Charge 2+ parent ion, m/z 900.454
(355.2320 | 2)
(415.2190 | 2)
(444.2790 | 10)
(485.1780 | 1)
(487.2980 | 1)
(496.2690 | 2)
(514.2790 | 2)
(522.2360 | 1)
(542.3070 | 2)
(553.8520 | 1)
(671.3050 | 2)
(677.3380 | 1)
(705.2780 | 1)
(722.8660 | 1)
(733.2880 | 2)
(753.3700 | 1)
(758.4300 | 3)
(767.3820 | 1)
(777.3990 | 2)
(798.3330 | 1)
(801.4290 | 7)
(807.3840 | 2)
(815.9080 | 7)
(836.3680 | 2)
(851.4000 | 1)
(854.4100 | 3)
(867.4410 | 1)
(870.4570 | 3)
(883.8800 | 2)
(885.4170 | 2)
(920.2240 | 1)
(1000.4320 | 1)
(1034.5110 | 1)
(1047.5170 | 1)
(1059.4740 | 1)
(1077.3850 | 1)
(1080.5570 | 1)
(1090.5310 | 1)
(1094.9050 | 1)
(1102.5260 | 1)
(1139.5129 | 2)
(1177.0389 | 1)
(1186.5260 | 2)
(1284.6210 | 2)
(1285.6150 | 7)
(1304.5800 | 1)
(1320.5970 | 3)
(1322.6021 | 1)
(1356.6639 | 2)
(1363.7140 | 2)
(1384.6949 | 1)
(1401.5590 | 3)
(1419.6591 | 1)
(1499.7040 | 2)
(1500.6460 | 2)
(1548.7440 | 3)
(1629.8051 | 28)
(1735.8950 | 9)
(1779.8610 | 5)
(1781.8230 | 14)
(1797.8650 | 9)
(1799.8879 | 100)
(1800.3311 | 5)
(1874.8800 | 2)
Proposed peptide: GLPLVDDGGW[Dioxidation]NTVPISK (40%)
Neutral mass: 1798.893 Da
Labelled peaks:
- y15, 1629.8051
- y4, 444.2790
- y7, 758.4300
- y12, 1320.5970
- b15-H2O, 1548.7440
- b11-NH3, 1139.5129
- b13, 1356.6639
- b8, 767.3820
- y13, 1419.6591
- y10, 1090.5310

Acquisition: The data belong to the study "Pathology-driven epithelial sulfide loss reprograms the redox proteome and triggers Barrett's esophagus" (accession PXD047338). The sample was prepared from Homo sapiens. Experimental condition: material: esophageal biopsy. The protease used was trypsin. MS instrument: timsTOF Pro 2.